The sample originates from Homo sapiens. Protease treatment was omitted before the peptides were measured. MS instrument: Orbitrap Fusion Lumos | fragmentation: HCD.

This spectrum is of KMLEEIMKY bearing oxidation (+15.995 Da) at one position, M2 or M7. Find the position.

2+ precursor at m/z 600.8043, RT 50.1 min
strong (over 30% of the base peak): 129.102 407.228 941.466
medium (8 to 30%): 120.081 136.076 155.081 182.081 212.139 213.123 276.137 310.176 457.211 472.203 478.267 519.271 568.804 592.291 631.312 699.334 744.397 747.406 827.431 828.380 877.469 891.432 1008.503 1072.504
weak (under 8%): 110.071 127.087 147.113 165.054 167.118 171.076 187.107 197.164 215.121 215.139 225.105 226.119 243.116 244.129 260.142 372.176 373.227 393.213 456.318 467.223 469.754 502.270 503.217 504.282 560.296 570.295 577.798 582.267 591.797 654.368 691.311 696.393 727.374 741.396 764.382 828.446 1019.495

The modification sits at M7, so the peptide is KMLEEIM[+15.9949]KY. Placement on M7 fits y3 at 457.211, b6 at 744.397 and y7 at 941.466; placement on M2 does not.

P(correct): 0.99
Peak identities:
182.081 y1
310.176 y2
457.211 y3
570.295 y4
699.334 y5
828.380 y6
941.466 y7
1072.504 y8
260.142 b2
373.227 b3
502.270 b4
631.312 b5
744.397 b6
891.432 b7
393.213 y3-CH4SO
764.382 y6-CH4SO
877.469 y7-CH4SO
1008.503 y8-CH4SO
243.116 b2-NH3
727.374 b6-NH3
827.431 b7-CH4SO
568.804 precursor-CH4SO++
591.797 precursor-H2O++
592.291 precursor-NH3++
372.176 int(LEE)
503.217 int(MLEE)
136.076 Y immonium